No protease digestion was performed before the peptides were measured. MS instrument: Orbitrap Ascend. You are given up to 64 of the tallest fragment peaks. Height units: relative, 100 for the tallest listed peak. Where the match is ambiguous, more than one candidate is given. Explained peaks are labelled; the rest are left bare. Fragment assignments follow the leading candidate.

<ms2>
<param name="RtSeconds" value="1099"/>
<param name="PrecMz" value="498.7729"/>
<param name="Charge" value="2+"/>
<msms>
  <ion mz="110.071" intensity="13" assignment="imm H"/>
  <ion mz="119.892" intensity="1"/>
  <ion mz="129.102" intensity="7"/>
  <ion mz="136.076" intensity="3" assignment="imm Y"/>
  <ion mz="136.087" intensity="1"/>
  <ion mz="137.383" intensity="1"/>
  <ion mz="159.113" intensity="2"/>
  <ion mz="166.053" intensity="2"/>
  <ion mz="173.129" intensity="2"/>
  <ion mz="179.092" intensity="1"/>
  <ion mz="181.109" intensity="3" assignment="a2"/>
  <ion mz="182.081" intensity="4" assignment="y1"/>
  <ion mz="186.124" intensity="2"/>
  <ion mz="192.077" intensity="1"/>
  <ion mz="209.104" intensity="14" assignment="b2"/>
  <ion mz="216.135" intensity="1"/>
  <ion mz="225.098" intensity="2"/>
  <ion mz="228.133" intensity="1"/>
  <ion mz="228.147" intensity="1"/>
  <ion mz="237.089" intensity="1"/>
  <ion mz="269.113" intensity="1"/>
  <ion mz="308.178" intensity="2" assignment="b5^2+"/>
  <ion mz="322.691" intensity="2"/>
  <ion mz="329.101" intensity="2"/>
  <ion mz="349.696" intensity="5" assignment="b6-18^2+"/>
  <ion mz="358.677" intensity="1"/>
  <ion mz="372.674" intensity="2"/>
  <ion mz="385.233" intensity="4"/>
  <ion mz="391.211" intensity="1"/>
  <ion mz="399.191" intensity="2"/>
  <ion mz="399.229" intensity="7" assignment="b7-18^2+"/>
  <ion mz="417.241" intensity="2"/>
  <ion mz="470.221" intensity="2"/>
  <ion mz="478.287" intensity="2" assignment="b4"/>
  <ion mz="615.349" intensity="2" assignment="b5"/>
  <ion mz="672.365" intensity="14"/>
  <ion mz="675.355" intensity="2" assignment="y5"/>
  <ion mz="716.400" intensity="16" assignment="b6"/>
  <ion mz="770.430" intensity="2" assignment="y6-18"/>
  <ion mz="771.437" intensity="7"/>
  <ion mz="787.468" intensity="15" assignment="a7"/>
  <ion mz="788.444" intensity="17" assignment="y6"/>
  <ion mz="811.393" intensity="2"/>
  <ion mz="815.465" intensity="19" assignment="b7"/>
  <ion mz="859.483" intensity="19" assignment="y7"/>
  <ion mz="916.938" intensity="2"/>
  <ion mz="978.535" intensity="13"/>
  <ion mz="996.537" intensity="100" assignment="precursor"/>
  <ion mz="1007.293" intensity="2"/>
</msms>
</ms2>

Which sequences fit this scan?
HAIRHTVY
Posterior probability: 0.99

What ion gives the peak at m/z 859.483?
The peak at m/z 859.483 is the ion y7, which here means the last 7 residues (AIRHTVY), charge 1+.

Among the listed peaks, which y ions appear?
y1, y5, y6 and y7.

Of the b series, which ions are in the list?
b2, b4, b5, b6 and b7.

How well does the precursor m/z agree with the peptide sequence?
The calculated m/z comes out at 498.7723, for an error of +1.2 ppm.